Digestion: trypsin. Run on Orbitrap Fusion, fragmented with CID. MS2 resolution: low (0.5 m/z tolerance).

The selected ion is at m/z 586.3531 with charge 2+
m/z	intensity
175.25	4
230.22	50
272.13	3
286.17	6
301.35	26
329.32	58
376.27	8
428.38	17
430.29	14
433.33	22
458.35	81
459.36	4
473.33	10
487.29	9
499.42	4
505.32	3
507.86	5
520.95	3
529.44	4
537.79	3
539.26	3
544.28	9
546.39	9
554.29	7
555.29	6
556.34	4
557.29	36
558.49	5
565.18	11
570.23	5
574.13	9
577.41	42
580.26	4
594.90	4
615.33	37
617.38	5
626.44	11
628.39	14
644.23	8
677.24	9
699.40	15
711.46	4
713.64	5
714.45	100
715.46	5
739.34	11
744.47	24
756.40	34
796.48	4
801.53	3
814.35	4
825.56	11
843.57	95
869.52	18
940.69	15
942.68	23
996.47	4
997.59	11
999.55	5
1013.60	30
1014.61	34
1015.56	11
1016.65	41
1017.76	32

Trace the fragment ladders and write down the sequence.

The precursor, m/z 586.3531 with charge state 2+, has neutral mass 1170.692 Da.

y ladder from the C-terminus, baseline water + proton = 19.018:
y1 175.25: +156.23 = R
y 473.33: +298.08 = a gap of unknown composition
y 544.28: +70.95 = A
y 615.33: +71.05 = A
y 744.47: +129.14 = E
y 843.57: +99.10 = V
Last y ion to whole peptide (MH+): 328.13 = V with the terminal +229.16

b series from the N-terminal end, starting value H+ (1.007):
b1 329.32: +328.31 = V with the terminal +229.16
b2 428.38: +99.06 = V
b3 557.29: +128.91 = E
b4 628.39: +71.10 = A
b5 699.40: +71.01 = A
b6 756.40: +57.00 = G
b7 869.52: +113.12 = L/I
b8 940.69: +71.17 = A
b9 997.59: +56.90 = G
Going from the last b ion to the whole peptide (MH+ minus water): 156.10 = R

Result: [+229.1629]-VVEAAGLAGR, 1170.692 Da (calculated). Telling L from I takes more than these masses.

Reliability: 99%
Annotated peaks: 175.25 [y1], 473.33 [y5], 544.28 [y6], 615.33 [y7], 744.47 [y8], 843.57 [y9], 329.32 [b1], 428.38 [b2], 557.29 [b3], 628.39 [b4], 699.40 [b5], 756.40 [b6], 869.52 [b7], 940.69 [b8], 997.59 [b9], 286.17 [y3-NH3], 539.26 [b3-H2O], 301.35 [a1], 529.44 [a3], 577.41 [p-H2O(2+)]